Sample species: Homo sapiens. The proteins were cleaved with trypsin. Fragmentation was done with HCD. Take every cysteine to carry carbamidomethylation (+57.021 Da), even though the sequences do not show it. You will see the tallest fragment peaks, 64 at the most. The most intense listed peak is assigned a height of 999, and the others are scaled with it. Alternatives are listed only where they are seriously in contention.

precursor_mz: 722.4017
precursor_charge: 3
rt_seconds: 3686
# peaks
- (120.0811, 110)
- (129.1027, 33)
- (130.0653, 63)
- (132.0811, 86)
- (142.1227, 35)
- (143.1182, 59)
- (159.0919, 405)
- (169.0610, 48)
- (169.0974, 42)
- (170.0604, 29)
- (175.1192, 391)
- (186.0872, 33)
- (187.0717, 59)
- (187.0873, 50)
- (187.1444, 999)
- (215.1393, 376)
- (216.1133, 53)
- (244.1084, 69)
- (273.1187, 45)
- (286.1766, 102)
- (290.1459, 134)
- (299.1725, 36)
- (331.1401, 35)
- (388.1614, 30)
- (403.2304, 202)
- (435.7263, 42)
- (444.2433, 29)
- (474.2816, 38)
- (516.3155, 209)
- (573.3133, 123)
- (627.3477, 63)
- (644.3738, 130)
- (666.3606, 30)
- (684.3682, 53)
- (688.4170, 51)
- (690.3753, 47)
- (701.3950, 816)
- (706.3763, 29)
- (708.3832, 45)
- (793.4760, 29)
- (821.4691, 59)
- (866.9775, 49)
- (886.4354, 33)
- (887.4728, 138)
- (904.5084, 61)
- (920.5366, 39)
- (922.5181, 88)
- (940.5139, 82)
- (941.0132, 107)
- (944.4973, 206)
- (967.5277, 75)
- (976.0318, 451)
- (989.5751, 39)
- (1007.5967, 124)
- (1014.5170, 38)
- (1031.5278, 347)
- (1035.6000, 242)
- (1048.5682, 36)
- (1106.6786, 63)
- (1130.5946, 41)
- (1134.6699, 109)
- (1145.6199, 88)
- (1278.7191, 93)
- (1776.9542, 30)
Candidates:
1) TLAFVRFSLVSGWGQLLDR (prob. 0.99)
Modified residues: none
Chemical formula: C101H157N27O26
Calculated monoisotopic mass: 2164.1793 Da
Mass error: +1.8 ppm
Share of listed intensity explained: 84%
Source protein: Coagulation factor VII (F7, P08709)
Position in protein: 332-350
Species: Homo sapiens
Observed mass: 2164.183 Da
Explained peaks: 120.0811 (F immonium) | 159.0919 (W immonium) | 175.1192 (y1) | 186.0872 (int. GQ) | 187.1444 (a2) | 215.1393 (b2) | 216.1133 (int. GW-28) | 244.1084 (int. GW) | 273.1187 (y2-17) | 286.1766 (b3) | 290.1459 (y2) | 299.1725 (int. GQL) | 331.1401 (int. SGW) | 388.1614 (int. SGWG) | 403.2304 (y3) | 435.7263 (y7-17^2+) | 444.2433 (y7^2+) | 474.2816 (int. AFVR) | 516.3155 (y4) | 627.3477 (y5-17) | 644.3738 (y5) | 684.3682 (y6-17) | 688.4170 (b6) | 701.3950 (y6) | 866.9775 (y15^2+) | 887.4728 (y7) | 904.5084 (b8-18) | 922.5181 (b8) | 940.5139 (y16^2+) | 941.0132 (y16^2+ iso1) | 944.4973 (y8) | 967.5277 (y17-17^2+) | 976.0318 (y17^2+) | 1031.5278 (y9) | 1035.6000 (b9) | 1106.6786 (a10) | 1130.5946 (y10) | 1134.6699 (b10) | 1278.7191 (b12)